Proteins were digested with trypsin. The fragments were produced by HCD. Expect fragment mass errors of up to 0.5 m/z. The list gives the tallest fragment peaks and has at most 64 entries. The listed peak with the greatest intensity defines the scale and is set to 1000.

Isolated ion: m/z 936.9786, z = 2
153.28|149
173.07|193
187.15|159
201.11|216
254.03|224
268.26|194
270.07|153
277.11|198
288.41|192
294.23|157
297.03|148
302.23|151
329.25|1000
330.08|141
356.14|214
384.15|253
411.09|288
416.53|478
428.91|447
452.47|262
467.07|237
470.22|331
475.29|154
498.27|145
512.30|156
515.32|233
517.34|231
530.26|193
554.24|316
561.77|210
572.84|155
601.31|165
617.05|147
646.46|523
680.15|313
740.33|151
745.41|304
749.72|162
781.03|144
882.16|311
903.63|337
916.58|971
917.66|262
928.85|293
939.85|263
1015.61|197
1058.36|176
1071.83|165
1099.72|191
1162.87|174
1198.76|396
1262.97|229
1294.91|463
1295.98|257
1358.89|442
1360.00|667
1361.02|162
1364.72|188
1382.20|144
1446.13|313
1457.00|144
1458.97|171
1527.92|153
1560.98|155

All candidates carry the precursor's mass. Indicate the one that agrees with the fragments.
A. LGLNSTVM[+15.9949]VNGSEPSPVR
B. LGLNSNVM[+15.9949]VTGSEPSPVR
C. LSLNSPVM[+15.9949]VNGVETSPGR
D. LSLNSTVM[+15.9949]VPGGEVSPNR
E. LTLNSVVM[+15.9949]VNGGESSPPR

Choose C, LSLNSPVM[+15.9949]VNGVETSPGR. Matched fragment ions of the b and y series: 0 for A, 0 for B, 14 for C, 6 for D and 0 for E.

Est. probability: 0.99
What each peak is: 329.25 = y3, 416.53 = y4, 517.34 = y5, 646.46 = y6, 745.41 = y7, 916.58 = y9, 1015.61 = y10, 1162.87 = y11, 1358.89 = y13, 680.15 = y13(2+), 1446.13 = y14, 201.11 = b2, 515.32 = b5, 1071.83 = b10, 498.27 = b5-17, 1527.92 = b15-17, 173.07 = a2, 917.66 = y9+i